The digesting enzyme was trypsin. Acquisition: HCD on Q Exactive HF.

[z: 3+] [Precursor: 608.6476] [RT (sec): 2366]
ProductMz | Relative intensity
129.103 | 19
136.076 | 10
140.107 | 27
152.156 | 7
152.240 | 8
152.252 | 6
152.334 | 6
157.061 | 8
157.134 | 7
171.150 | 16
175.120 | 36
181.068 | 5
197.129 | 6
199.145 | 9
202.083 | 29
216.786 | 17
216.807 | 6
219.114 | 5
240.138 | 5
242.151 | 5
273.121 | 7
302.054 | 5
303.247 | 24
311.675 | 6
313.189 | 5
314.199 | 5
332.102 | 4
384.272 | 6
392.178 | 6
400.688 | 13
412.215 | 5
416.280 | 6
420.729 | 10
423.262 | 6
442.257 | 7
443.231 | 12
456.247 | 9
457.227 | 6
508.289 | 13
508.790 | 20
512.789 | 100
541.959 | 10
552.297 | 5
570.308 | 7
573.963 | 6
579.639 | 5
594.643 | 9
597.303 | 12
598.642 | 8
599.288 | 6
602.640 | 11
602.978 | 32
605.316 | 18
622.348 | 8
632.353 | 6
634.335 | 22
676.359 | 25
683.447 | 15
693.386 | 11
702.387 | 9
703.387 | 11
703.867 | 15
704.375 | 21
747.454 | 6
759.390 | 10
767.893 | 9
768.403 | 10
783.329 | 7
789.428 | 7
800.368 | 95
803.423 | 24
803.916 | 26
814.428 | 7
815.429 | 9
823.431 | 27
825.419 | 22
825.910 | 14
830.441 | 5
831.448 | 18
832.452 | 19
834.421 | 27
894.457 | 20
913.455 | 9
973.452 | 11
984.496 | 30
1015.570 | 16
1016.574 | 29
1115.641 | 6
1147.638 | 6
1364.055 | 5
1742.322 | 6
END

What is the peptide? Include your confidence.
SNAQRQDIAFAYQRR
Certainty: 99%

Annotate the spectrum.
175.120 [y1 +R]; 622.348 [y4 +YQR]; 311.675 [y4 2+]; 693.386 [y5 +A]; 420.729 [y6 2+ +F]; 456.247 [y7 2+ +A]; 512.789 [y8 2+ +I]; 570.308 [y9 2+ +D]; 634.335 [y10 2+ +Q]; 579.639 [y14 3+]; 202.083 [b2 +SN]; 273.121 [b3 +A]; 800.368 [b7]; 400.688 [b7 2+]; 913.455 [b8 +I]; 457.227 [b8 2+]; 984.496 [b9 +A]; 825.419 [b14 2+]; 314.199 [y2-NH3]; 442.257 [y3-NH3]; 605.316 [y4-NH3]; 676.359 [y5-NH3]; 823.431 [y6-NH3]; 412.215 [y6-NH3 2+]; 894.457 [y7-NH3]; 703.387 [y11-H2O 2+]; 703.867 [y11-NH3 2+]; 767.893 [y12-NH3 2+]; 803.423 [y13-NH3 2+]; 783.329 [b7-NH3]; 392.178 [b7-NH3 2+]; 602.640 [prec-H2O 3+]; 602.978 [prec-NH3 3+]; 219.114 [internal AF]; 136.076 [imm Y]; 704.375 [y11-NH3 2+ isotope]